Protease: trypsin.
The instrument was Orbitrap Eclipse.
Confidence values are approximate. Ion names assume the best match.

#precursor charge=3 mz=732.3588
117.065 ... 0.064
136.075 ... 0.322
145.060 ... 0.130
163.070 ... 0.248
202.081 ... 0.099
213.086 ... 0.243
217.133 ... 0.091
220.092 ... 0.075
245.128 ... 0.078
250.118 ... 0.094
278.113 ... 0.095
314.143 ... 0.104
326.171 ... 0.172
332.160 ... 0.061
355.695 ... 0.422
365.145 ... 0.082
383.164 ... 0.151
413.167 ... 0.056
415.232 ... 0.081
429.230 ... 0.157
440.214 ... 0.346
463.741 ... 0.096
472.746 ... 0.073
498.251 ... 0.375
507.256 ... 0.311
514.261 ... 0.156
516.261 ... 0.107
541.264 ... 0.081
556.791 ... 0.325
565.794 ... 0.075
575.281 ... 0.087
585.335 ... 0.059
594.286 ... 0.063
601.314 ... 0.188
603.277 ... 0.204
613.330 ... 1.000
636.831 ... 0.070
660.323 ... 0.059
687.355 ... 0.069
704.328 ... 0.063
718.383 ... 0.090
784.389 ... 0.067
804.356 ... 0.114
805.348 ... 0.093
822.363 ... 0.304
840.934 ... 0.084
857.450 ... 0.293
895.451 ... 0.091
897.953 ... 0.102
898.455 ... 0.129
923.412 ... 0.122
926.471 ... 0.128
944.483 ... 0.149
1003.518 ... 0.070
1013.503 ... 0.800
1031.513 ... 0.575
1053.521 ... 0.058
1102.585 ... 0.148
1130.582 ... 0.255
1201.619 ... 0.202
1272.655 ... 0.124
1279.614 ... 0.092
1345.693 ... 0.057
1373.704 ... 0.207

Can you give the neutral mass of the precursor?
2194.055 Da. Working: subtract the proton mass 1.00728 from the m/z, then multiply by 3.

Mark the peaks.
imm(Y) = 136.08, y2-H2O = 145.06, y2 = 163.07, y3-H2O = 202.08, int(PD) = 213.09, int(PF-CO) = 217.13, y3 = 220.09, int(PF) = 245.13, int(NY-CO) = 250.12, int(NY) = 278.11, int(EVP) = 326.17, int(PFS) = 332.16, b6++ = 355.70, y4-H2O = 365.15, b7++ = 429.23, int(PDIN) = 440.21, b8-H2O++ = 463.74, b8++ = 472.75, b9-H2O++ = 507.26, b4 = 514.26, b9++ = 516.26, b10-H2O++ = 556.79, b10++ = 565.79, a5 = 585.34, b11++ = 601.31, int(PDINY) = 603.28, b5 = 613.33, b12++ = 636.83, b13++ = 687.36, b15-H2O++ = 784.39, y8-H2O = 804.36, y8 = 822.36, b16-H2O++ = 840.93, b7 = 857.45, b17-H2O++ = 897.95, b17-H2O++ 13C = 898.46, y9 = 923.41, b8-H2O = 926.47, b8 = 944.48, a9 = 1003.52, b9-H2O = 1013.50, b9 = 1031.51, a10 = 1102.59, b10 = 1130.58, b11 = 1201.62, b12 = 1272.66, b13 = 1373.70

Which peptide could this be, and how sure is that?
* ERVEVPFSSVAATPDINYGSG, probability 99%

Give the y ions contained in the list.
y2, y3, y8 and y9.

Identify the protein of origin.
Plastid division protein PDV2 (KIW84_075564, A0A9D4VVP6, Pisum sativum), residues 265 to 285.